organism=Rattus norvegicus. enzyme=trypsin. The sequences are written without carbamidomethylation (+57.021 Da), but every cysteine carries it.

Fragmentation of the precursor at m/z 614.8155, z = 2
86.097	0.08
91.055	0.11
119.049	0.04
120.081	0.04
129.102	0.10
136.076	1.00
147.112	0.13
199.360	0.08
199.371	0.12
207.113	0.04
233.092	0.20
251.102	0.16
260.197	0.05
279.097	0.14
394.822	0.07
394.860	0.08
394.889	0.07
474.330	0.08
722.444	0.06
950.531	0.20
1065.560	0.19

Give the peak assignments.
136.08 [imm Y]; 950.53 [y9]; 1065.56 [y10]; 251.10 [a2]; 279.10 [b2]; 147.11 [y1]; 129.10 [y1-H2O]; 474.33 [y4]; 86.10 [imm L/I]; 722.44 [y6]; 260.20 [y2]; 120.08 [imm F]

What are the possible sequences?
YDGGNTFTILK (high)

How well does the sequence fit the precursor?
The deviation from the calculated m/z of 614.8141 is +2.4 ppm.

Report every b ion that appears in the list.
b2.

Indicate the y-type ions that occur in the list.
y1, y2, y4, y6, y9 and y10.

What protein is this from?
Major urinary protein (P02761), residues 103 to 113 (other genes whose proteins hold it: 9).